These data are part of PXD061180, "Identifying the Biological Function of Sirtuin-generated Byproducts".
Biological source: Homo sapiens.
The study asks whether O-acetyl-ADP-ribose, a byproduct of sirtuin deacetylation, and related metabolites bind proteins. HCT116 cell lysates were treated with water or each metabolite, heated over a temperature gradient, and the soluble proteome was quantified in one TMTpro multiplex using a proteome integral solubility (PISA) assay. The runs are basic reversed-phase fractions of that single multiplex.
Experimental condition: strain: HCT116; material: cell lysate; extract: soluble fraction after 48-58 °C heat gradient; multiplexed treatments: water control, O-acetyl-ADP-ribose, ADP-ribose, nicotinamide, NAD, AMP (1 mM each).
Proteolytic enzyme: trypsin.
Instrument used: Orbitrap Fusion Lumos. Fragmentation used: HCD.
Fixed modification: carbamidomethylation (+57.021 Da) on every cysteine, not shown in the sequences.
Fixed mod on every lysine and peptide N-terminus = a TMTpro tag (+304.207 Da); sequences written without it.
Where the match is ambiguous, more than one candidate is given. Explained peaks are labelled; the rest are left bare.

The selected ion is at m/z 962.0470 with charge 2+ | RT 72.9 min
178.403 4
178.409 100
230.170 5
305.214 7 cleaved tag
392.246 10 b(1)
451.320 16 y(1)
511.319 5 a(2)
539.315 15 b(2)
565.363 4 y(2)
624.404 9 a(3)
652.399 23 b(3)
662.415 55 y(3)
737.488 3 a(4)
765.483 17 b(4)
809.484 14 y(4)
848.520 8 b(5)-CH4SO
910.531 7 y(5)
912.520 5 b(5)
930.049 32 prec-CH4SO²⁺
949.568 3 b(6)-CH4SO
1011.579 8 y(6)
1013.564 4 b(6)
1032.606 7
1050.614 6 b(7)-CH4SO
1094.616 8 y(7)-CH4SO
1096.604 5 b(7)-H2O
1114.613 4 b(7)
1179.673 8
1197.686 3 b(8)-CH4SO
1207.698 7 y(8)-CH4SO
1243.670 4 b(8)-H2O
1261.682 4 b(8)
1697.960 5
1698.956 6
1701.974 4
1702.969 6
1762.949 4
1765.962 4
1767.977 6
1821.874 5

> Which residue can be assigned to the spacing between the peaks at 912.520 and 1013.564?
A difference of 101.044 is observed; it matches threonine (T), residue mass 101.048.

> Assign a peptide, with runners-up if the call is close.
SFILM[+15.9949]TTFPNK [99%]